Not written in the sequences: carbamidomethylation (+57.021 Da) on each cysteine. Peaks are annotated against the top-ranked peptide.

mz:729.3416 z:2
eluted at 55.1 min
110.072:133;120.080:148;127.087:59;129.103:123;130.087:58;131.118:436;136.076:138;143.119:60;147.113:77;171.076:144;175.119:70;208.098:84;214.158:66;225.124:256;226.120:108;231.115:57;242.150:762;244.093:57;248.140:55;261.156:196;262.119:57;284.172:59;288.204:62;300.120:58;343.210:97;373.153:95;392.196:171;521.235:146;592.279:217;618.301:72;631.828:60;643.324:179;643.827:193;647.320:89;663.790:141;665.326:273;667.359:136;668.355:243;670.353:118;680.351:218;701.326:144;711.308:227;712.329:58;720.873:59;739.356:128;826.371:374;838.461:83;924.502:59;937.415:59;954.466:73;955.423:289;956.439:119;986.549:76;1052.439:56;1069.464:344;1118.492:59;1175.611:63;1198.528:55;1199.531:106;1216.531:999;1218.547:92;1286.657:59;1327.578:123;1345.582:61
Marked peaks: 147.11 is y1, 261.16 is y2, 392.20 is y3, 521.24 is y4, 592.28 is y5, 739.36 is y6, 826.37 is y7, 955.42 is y8, 1069.46 is y9, 1216.53 is y10, 242.15 is b2, 129.10 is y1-18, 130.09 is y1-17, 937.42 is y8-18, 1052.44 is y9-17, 1198.53 is y10-18, 1327.58 is y11-17, 663.79 is y11-18(2+), 225.12 is b2-17, 701.33 is b6-18, 214.16 is a2, 244.09 is internal NE, 262.12 is internal FN, 120.08 is immonium F
Assignment: IQFNESFAEMNK (99%)
Molecular formula: C64H96N16O21S; Calculated monoisotopic mass: 1456.6657 Da; Bonds covered: 10 of 11; Organism: Rattus norvegicus; Measured neutral mass: 1456.669 Da

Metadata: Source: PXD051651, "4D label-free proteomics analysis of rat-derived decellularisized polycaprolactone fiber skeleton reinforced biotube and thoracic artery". The sample under study is from Rattus norvegicus. Recorded for this sample: material: decellularized polycaprolactone fiber reinforced biotube. Enzyme: trypsin. Instrument: Orbitrap Fusion, HCD.